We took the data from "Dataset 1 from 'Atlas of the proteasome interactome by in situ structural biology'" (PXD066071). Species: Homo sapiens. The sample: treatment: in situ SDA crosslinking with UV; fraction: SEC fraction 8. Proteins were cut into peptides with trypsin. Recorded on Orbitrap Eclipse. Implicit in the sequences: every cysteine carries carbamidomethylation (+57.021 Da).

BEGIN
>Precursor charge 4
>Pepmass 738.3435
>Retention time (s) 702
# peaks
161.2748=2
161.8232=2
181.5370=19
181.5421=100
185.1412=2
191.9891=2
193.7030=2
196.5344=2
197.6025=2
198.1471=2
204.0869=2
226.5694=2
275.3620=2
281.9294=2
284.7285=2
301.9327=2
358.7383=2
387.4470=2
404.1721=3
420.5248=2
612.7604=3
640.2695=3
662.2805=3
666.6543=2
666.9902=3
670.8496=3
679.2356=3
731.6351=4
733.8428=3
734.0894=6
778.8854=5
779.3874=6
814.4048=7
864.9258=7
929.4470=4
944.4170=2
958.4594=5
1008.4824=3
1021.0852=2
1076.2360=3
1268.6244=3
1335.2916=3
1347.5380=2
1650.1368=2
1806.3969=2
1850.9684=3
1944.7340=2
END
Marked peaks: b7++ 404.1721 | b12++ 662.2805 | y13++ 670.8496 | precursor-H2O++++ 733.8428 | precursor-NH3++++ 734.0894 | y15++ 778.8854 | y15++ isotope 779.3874 | y16++ 814.4048 | y17++ 864.9258 | y18++ 929.4470 | y20++ 1008.4824
Hits:
1. SHSHTQEQTGETASEEQRPGGPSANVTK | probable
PTMs: none | Formula: C118H188N40O49 | Theoretical neutral mass: 2949.3449 Da | Share of listed intensity explained: 20% | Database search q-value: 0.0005 | Source protein: RNA polymerase II-associated protein 1 (RPAP1, Q9BWH6) | Position in protein: 264-291 | Measured neutral mass: 2949.345 Da | Stretches of unproven order: S1-E7, T9-G10, S14-E15, E16-K28